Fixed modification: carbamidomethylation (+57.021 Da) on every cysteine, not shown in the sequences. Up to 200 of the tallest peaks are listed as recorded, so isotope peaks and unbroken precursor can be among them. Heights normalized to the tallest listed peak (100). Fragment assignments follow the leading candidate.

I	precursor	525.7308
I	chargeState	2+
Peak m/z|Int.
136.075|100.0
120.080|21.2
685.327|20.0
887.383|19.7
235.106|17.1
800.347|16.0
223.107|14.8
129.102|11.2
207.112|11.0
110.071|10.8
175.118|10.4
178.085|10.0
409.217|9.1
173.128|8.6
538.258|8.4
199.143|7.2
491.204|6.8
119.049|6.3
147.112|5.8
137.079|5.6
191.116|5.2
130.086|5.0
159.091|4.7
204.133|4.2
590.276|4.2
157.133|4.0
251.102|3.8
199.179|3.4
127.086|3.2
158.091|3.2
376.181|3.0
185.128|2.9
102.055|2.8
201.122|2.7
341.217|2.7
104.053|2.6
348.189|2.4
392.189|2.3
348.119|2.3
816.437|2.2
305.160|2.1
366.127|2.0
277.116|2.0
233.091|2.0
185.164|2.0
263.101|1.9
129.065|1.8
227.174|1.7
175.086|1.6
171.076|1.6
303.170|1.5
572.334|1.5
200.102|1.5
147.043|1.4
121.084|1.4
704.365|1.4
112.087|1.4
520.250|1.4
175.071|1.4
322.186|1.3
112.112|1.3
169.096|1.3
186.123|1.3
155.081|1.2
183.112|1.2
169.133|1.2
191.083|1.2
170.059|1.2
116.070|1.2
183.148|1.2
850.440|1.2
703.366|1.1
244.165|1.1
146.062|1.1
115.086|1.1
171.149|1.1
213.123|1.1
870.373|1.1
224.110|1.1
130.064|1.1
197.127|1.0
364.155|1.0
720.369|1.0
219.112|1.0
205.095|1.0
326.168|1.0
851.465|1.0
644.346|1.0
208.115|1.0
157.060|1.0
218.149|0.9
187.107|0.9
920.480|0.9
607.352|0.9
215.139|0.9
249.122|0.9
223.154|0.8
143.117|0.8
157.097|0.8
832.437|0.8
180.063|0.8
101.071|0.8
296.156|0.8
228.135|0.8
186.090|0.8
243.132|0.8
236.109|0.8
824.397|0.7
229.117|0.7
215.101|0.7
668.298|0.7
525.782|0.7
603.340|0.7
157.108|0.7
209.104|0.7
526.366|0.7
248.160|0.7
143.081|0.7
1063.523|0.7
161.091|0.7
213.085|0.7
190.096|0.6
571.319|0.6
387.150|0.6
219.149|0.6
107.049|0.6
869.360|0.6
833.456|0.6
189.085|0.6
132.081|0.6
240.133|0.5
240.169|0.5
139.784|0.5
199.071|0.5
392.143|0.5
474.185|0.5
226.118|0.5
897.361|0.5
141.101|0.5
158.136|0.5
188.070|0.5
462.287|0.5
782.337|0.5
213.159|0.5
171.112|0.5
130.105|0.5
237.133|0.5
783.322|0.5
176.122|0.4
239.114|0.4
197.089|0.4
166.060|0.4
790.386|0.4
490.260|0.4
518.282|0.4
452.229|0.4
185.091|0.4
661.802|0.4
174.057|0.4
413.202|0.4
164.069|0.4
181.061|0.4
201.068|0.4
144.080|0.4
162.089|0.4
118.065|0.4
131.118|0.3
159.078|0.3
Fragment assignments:
  102.055 imm. E
  112.087 imm. R-17
  120.080 imm. F
  121.084 imm. F M+1
  136.075 imm. Y
  137.079 imm. Y M+1
  157.108 y1-18
  158.091 y1-17
  175.118 y1
  176.122 y1 M+1
  207.112 int SF-28
  208.115 int SF-28 M+1
  223.107 a2
  224.110 a2 M+1
  233.091 b2-18
  235.106 int SF
  236.109 int SF M+1
  249.122 int FE-28
  251.102 b2
  263.101 int DF
  277.116 int FE
  305.160 y2-17
  322.186 y2
  348.119 b3-18
  366.127 b3
  392.143 int DFE
  392.189 y3-17
  409.217 y3
  520.250 y4-18
  538.258 y4
  668.298 y5-17
  685.327 y5
  782.337 y6-18
  783.322 y6-17
  800.347 y6
  887.383 y7
Best hit: YSDFESFR
P(correct): 99%
Precursor error: +1.5 ppm
From protein: Sorting nexin-3 (DASC09_051020, A0AAV5QTP5)
Protein positions: 76-83
Order not shown by the fragments: none

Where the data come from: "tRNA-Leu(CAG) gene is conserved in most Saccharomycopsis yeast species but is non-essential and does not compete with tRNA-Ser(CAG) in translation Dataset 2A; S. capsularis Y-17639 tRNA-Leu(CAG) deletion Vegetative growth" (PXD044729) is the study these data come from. The specimen is from Saccharomycopsis capsularis. Experimental condition: strain: NRRL Y-17639; genotype: tRNA-Leu(CAG) deletion; material: cells; medium: YPD agar; time: 3 days vegetative growth. Digestion: trypsin. Instrument: Q Exactive. Fragments with a clear isotope pattern were recalculated as singly charged ions.